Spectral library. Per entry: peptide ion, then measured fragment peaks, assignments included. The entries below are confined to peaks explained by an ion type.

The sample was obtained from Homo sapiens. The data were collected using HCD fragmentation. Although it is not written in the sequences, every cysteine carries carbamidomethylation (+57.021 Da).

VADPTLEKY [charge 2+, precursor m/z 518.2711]
> (102.0544 11) <Imm-E>
> (136.0753 13) <Imm-Y>
> (143.1174 55) <a2>
> (171.1126 59) <b2>
> (182.0807 14) <y1>
> (286.1379 27) <b3>
> (310.1747 23) <y2>
> (439.2184 15) <y3>
> (441.2358 18) <int. PTLE>
> (552.3020 16) <y4>
> (653.3549 15) <y5>
> (750.4022 100) <y6>
> (865.4240 49) <y7>
> (936.4661 46) <y8>
P(correct): 99%

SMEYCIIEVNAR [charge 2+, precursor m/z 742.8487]
> (102.0555 11) <Imm-E>
> (133.0434 18) <Imm-C(cam)>
> (136.0759 45) <Imm-Y>
> (175.1193 38) <y1>
> (191.0851 92) <a2>
> (219.0801 81) <b2>
> (261.0911 12) <int. ME>
> (324.1012 15) <int. YC>
> (348.1228 54) <b3>
> (360.1985 20) <y3>
> (459.2682 36) <y4>
> (588.3110 56) <y5>
> (701.3953 100) <y6>
> (814.4786 67) <y7>
> (974.5101 78) <y8>
> (1137.5731 48) <y9>
> (1266.6184 28) <y10>
P(correct): 99%

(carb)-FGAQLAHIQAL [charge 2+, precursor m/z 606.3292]
> (191.0810 41) <b1>
> (200.1023 13) <int. AQ>
> (203.1386 45) <y2>
> (242.1489 14) <int. QL>
> (248.1023 100) <b2>
> (257.1237 12) <int. GAQ>
> (313.1863 14) <y3-18>
> (319.1391 34) <b3>
> (322.1857 21) <int. LAH>
> (447.1980 15) <b4>
> (450.2442 24) <int. QLAH>
> (560.2800 14) <b5>
> (581.3394 24) <y5>
> (652.3773 23) <y6>
> (765.4600 27) <y7>
> (768.3782 17) <b7>
> (876.4933 23) <y8-17>
> (881.4570 17) <b8>
> (893.5202 19) <y8>
> (964.5498 11) <y9>
> (1004.5526 12) <y10-17>
> (1009.5165 25) <b9>
> (1021.5760 46) <y10>
P(correct): 99%